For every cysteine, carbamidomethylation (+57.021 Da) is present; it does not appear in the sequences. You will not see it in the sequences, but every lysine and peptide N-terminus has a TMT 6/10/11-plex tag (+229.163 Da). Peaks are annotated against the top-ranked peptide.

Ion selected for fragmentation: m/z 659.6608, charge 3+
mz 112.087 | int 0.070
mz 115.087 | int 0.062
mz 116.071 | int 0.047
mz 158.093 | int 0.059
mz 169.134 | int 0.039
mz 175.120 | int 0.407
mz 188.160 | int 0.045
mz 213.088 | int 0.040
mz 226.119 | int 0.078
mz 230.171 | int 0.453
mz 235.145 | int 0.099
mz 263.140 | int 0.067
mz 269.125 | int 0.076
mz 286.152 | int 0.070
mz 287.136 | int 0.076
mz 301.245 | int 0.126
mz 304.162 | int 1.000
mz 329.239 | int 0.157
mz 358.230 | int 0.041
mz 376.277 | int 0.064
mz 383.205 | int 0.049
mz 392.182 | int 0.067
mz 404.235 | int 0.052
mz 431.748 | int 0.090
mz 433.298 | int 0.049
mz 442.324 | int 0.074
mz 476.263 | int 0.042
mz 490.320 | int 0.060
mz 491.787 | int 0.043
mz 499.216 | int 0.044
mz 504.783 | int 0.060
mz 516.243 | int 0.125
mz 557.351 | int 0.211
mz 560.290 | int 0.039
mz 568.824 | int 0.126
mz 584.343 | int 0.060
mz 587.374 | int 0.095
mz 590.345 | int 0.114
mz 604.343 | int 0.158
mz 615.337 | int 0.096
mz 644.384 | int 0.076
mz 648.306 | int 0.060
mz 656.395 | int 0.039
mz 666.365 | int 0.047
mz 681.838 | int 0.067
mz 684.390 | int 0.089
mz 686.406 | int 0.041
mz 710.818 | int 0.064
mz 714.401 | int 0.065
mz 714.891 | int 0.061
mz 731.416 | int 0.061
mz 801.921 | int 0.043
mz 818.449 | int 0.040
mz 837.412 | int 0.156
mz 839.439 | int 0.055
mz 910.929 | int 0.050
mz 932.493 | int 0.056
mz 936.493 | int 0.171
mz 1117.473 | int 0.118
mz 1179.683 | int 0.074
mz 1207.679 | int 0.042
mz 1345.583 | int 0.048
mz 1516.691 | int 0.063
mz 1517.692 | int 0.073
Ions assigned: 304.162 y2, 230.171 intact tag, 175.120 y1, 557.351 b3, 329.239 b1, 837.412 b13²⁺, 301.245 a1, 516.243 y4, 287.136 y2-NH3, 644.384 b4, 442.324 b2, 286.152 y2-H2O, 112.087 imm R-NH3, 681.838 b10²⁺, 710.818 y12²⁺, 731.416 b5, 158.093 y1-NH3, 932.493 b7, 499.216 y4-NH3, 818.449 b6, 213.088 int. PD
Peptide: VIN[Deamidated]SSSNCNRVPDER
Confidence in the match: 99%
Chemical formula: C76[13C]4H134N25[15N]O30S | Monoisotopic mass: 1975.9584 Da | Precursor mass error: +1.1 ppm | Explained intensity: 54% | Organism: Mus musculus | Measured neutral mass: 1975.961 Da

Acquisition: Organism of origin: Mus musculus. The sample: strain: C57BL/6J; material: pancreatic islets.